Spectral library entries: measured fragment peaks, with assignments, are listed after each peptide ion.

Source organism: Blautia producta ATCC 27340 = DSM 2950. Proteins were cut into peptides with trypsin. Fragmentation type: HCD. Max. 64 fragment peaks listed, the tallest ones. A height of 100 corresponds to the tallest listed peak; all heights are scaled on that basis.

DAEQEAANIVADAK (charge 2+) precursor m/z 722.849
- 872.480;100% [y9]
- 187.070;80% [b2]
- 1001.522;74% [y10]
- 801.444;69% [y8]
- 404.212;57% [y4]
- 503.280;50% [y5]
- 159.076;50% [a2]
- 102.055;49% [imm. E]
- 230.112;48% [int EQ-CO]
- 730.406;46% [y7]
- 240.096;45% [int EQ-H2O]
- 258.107;45% [int EQ]
- 316.113;34% [b3]
- 218.149;33% [y2]
- 129.101;32% [y1-H2O]
- 201.122;30% [y2-NH3]
- 147.075;28%
- 201.086;28% [int AE]
- 556.287;27% [y11-H2O²⁺]
- 1112.552;26% [y11-NH3]
- 333.175;24% [y3]
- 147.112;23% [y1]
- 1129.581;23% [y11]
- 616.366;22% [y6]
- 130.049;21%
- 101.070;19% [imm. Q]
- 173.128;18%
- 231.096;18%
- 369.136;17%
- 173.092;17% [int AE-CO]
- 120.080;16%
- 610.280;16%
- 573.211;16% [b5]
- 213.086;15%
- 229.116;15%
- 217.117;15%
- 440.177;14%
- 186.122;14%
- 444.168;13% [b4]
- 116.070;13%
- 333.138;13%
- 129.065;13%
- 370.206;13% [int AANI]
- 244.127;12%
- 983.505;12% [y10-H2O]
- 241.079;12%
- 110.071;12%
- 329.180;10%
- 942.413;10% [b9]
- 352.112;10%
- 359.190;10%
- 245.075;10%
- 329.143;10% [int AEQ]
- 148.060;9%
- 199.070;9%
- 217.081;9%
- 120.065;9%
- 215.138;9%
- 299.171;9% [int ANI]
- 244.091;9%
- 284.122;8%
- 314.170;8%
- 312.118;8%
- 212.101;8%
Estimated confidence: 99%